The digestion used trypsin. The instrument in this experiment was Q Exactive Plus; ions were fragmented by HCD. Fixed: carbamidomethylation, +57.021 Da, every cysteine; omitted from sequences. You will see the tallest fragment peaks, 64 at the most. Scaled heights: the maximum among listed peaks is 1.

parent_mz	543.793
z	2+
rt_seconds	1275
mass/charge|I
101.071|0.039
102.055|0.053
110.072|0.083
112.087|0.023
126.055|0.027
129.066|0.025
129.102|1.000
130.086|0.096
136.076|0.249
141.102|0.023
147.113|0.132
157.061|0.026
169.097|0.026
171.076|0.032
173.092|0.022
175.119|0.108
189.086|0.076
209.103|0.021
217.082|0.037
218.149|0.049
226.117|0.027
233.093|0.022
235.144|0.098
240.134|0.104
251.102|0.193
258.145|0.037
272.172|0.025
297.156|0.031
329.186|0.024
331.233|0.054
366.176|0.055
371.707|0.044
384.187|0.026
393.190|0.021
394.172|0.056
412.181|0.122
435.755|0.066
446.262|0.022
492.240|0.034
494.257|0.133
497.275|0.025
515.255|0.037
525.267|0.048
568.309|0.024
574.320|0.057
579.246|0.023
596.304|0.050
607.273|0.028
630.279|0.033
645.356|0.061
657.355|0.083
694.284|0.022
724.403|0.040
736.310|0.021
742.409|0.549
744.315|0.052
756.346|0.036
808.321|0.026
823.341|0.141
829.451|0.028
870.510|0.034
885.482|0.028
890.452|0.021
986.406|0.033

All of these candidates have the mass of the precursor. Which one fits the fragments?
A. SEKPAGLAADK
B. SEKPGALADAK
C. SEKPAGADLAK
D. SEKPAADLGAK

C fits best. Per candidate, the matched b and y ions number 8 for A, 8 for B, 12 for C and 9 for D.

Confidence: secure
Ion assignments: 147.113: y1, 218.149: y2, 331.233: y3, 446.262: y4, 574.320: y6, 645.356: y7, 742.409: y8, 371.707: y8^2, 870.510: y9, 435.755: y9^2, 217.082: b2, 756.346: b8, 129.102: y1-18, 130.086: y1-17, 724.403: y8-18, 189.086: a2, 226.117: int(PAG), 297.156: int(PAGA), 412.181: int(PAGAD), 525.267: int(PAGADL), 102.055: imm(E)